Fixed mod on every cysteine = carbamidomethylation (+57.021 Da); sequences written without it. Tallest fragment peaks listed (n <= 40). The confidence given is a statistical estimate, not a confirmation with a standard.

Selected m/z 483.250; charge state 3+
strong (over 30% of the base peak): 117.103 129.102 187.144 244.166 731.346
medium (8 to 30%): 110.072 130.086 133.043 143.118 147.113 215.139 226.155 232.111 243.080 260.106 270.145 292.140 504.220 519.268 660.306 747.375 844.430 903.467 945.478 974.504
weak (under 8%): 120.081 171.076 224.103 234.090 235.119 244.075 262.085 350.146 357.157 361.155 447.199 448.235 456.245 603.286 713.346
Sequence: VCTLAGVGPHPDPK - firm, 99%
Mods: only the fixed ones; Molecular formula: C63H102N18O19S; Intensity explained: 49%; Source protein: RNA transcription, translation and transport factor protein (LOC118263696, A0A2H1WSE1); Protein positions: 140-153; Taxon: Spodoptera frugiperda; Residues the ladder does not order: V1-C2, G6-V7, G8-H10, P11-D12
Fragment annotation: 110.072: imm. H; 129.102: y1-H2O; 130.086: y1-NH3; 133.043: imm. C(cam); 147.113: y1; 226.155: y2-H2O; 232.111: a2; 244.166: y2; 260.106: b2; 292.140: internal GPH; 350.146: internal HPD; 361.155: b3; 447.199: internal PHPD; 456.245: y4; 747.375: y7; 903.467: y9; 974.504: y10

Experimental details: The study's record names Spodoptera frugiperda and Trichoplusia ni. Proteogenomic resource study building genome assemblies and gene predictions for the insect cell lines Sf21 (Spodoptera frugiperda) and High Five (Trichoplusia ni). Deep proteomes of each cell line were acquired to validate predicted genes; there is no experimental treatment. Sample conditions: strain: Sf21; material: cells; extract: tryptic peptides, high pH reversed-phase prefractionated; method: MaxQuant Andromeda peak list, HCD FTMS. Digestion: trypsin. Multiply charged fragments may be listed at their singly charged m/z, since the data were charge-deconvoluted.